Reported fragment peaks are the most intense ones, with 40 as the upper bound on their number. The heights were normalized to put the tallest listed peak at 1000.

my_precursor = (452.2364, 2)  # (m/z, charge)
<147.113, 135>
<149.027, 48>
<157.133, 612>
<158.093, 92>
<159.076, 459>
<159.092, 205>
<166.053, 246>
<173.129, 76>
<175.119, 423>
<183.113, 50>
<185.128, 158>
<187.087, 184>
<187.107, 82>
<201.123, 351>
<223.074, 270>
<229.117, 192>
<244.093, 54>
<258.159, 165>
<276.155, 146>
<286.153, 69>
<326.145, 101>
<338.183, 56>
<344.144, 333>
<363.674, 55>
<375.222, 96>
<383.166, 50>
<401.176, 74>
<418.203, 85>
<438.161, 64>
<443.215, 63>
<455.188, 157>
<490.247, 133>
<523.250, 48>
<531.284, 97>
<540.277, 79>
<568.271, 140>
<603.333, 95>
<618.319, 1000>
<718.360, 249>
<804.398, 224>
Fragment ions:
158.09  y1-NH3
159.09  W immonium
175.12  y1
258.16  a2
286.15  b2
401.18  y3-NH3
418.20  y3
531.28  y4
618.32  y5
804.40  y6
Putative IDs:
1. VWSLQDR: 0.99
Mods: none
Matched intensity: 34%
Bonds covered: 5 of 6
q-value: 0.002
From protein: Transducin beta-like protein 3 (TBL3, Q12788)
Position in protein: 179-185
Precursor neutral mass: 902.458 Da

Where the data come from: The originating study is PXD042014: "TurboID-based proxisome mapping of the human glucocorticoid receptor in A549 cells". The sample was taken from Homo sapiens. Experimental condition: strain: A549; material: cells; extract: streptavidin pull-down of biotinylated proteins. Digestion was done with trypsin. The spectra come from Q Exactive HF, and fragmentation was by HCD.